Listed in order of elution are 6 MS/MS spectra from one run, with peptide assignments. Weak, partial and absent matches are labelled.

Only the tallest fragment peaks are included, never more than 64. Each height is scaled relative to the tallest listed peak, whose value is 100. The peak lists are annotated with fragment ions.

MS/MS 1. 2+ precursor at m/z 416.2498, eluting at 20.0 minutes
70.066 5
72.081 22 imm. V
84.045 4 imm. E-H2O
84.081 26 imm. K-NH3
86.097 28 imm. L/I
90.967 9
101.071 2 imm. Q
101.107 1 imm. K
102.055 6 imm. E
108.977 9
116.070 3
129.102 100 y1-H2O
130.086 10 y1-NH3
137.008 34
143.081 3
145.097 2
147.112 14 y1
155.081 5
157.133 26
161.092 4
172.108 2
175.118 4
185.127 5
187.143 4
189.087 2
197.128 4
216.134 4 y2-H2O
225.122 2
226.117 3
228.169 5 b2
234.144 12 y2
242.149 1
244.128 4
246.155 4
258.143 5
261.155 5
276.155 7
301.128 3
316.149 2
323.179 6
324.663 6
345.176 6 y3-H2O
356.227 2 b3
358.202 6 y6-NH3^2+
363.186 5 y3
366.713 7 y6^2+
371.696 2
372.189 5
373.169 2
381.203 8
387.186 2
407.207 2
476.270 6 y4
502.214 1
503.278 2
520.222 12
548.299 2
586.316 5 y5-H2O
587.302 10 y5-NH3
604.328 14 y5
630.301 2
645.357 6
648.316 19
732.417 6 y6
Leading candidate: VKQIESK
ID confidence: 60%
Other candidates: KVGALESK [35%]

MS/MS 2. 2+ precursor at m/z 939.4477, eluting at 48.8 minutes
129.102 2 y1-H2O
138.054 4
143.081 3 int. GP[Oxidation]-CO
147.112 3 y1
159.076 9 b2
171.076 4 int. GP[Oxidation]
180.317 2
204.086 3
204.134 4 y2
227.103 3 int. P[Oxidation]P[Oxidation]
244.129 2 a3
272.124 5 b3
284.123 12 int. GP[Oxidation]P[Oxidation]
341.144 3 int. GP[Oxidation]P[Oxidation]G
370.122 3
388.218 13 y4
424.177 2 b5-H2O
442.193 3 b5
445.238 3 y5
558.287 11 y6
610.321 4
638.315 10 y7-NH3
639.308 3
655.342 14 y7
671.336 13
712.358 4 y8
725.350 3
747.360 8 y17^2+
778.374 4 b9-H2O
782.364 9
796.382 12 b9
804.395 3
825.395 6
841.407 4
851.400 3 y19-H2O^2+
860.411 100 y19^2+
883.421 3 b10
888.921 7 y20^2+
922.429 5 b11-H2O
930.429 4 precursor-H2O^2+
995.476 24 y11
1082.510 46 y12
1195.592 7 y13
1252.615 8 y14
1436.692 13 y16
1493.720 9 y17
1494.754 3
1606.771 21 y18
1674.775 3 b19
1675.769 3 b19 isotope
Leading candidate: TGP[Oxidation]P[Oxidation]GPSGISGP[Oxidation]P[Oxidation]GPP[Oxidation]GPSGK
ID confidence: 70%
Other candidates: TGP[Oxidation]P[Oxidation]GPSGISGPP[Oxidation]GP[Oxidation]P[Oxidation]GPSGK [5%]

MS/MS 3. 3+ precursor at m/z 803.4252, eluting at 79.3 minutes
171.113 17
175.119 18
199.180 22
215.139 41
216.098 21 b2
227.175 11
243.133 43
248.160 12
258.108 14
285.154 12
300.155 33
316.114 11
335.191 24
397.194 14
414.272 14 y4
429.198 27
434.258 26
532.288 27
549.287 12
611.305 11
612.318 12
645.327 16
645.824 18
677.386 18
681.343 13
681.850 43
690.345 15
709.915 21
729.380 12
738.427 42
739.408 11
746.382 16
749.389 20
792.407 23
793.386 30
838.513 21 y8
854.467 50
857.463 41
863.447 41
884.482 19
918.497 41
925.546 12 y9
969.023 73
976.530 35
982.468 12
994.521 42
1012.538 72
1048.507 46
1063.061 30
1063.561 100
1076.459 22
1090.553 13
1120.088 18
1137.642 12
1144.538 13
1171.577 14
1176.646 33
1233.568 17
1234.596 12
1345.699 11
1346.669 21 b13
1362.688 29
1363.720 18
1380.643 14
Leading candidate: SQQQ[Deamidated]LHSPALSPAHSPAKQPLGK
ID confidence: 20%
Other candidates: SQQQLHSPALSPAHSPAKQPLGK via the M+1 peak [15%]; SQQ[Deamidated]QLHSPALSPAHSPAKQPLGK [10%]

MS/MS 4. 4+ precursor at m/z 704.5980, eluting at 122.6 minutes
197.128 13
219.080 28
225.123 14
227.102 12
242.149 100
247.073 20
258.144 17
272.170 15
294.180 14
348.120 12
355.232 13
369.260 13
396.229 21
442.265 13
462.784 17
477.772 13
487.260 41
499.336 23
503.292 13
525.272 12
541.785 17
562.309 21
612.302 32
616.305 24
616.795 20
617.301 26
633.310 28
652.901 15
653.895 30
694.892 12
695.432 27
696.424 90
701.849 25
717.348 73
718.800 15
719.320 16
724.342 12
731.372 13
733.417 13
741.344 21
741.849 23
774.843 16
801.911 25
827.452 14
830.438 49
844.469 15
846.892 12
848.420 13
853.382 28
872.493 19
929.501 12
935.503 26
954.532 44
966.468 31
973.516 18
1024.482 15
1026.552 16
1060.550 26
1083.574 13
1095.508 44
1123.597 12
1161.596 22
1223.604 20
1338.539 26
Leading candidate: none found

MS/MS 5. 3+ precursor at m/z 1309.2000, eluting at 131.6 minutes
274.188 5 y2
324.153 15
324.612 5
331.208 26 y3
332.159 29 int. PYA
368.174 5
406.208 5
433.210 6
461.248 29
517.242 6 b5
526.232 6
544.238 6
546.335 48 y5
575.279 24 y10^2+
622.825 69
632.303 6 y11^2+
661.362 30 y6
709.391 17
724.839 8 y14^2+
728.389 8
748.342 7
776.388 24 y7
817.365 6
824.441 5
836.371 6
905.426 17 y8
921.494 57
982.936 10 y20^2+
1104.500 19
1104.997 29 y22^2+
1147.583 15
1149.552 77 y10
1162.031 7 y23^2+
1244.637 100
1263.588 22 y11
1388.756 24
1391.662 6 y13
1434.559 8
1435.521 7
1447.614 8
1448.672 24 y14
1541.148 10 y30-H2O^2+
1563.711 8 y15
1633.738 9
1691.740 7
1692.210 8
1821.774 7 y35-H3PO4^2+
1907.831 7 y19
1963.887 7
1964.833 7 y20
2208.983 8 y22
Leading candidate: GQPYAT[Phospho]EWSDDESGNPFGGSEAN[Deamidated]GGANPFEDDSKGVR
ID confidence: 75%
Other candidates: GQPYATEWS[Phospho]DDESGNPFGGSEANGGANPFEDDSKGVR via the M+1 peak [5%]; GQPYATEWSDDES[Phospho]GNPFGGSEANGGANPFEDDSKGVR via the M+1 peak [5%]

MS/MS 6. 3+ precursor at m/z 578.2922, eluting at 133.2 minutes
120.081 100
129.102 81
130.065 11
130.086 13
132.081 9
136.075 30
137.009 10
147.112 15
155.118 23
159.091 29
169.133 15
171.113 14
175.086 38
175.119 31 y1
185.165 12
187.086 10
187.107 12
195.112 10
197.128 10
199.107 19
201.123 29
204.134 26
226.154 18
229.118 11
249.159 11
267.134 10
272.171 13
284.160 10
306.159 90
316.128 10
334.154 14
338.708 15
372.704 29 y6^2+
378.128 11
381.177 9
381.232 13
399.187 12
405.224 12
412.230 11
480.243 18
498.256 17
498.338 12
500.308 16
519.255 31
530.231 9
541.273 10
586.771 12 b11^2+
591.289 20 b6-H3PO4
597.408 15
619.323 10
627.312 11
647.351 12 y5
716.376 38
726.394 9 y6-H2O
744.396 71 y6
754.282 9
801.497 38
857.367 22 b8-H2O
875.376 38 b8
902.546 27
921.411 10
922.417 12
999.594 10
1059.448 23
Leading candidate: EHIAAS[Phospho]VSIPSEKQR via the M+1 peak
ID confidence: 15%
Other candidates: EHIAASVS[Phospho]IPSEKQR via the M+1 peak [10%]; S[Phospho]VGEARGPPPPKAHPR [5%]

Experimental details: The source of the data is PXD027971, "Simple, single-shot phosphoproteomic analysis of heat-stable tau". The study's record names Macaca mulatta and Rattus norvegicus. Recorded for this sample: material: dorsolateral prefrontal cortex; time: 25.3 years of age; age group: aged; extract: heat-stable fraction, total lysate (unenriched). The digestion used trypsin. Instrument: Q Exactive.